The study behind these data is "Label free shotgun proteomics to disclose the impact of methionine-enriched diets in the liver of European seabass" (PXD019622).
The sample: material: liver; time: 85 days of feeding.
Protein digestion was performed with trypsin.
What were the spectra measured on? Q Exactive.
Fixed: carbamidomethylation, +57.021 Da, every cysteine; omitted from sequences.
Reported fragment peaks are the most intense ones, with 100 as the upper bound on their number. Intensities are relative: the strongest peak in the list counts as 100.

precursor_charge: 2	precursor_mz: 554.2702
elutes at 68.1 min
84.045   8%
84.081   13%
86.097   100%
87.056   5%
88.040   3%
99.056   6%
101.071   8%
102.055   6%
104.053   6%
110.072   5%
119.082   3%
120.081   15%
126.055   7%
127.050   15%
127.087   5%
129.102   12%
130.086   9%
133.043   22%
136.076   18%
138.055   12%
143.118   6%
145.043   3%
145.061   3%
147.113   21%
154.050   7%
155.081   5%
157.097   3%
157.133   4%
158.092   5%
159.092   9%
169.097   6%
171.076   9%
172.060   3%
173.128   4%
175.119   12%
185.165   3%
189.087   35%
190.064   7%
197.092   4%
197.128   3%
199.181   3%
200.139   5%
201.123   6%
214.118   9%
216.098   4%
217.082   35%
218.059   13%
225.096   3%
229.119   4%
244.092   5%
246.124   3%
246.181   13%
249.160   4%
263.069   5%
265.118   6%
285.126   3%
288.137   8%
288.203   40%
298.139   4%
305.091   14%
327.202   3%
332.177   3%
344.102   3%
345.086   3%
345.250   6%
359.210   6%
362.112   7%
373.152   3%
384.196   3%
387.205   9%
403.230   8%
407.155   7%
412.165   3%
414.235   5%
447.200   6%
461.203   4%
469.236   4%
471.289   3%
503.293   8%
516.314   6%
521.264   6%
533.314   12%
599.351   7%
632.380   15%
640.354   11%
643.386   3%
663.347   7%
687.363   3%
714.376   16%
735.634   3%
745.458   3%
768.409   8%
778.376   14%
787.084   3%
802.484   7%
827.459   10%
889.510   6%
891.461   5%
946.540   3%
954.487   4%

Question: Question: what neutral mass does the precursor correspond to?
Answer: Subtract 1.00728 from the m/z and multiply the result by 2: 1106.526 Da.

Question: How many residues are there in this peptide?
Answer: 9 amino acid residues.

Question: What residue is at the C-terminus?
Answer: That is arginine (R).

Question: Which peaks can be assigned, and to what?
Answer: 175.119 [y1], 288.203 [y2], 403.230 [y3], 516.314 [y4], 663.347 [y5], 332.177 [y5++], 778.376 [y6], 891.461 [y7], 217.082 [b2], 158.092 [y1-NH3], 599.351 [y5-CH4SO], 714.376 [y6-CH4SO], 827.459 [y7-CH4SO], 189.087 [a2], 84.045 [imm. E-H2O], 86.097 [imm. L/I], 88.040 [imm. D], 102.055 [imm. E], 104.053 [imm. M]

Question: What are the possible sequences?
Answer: SEIDM(+15.99)LDIR
Assignment confidence: 0.99

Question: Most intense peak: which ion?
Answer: The peak at m/z 86.097 comes from imm. L/I, that is, the immonium ion of leucine or isoleucine.

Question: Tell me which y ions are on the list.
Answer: y1, y2, y3, y4, y5, y6 and y7.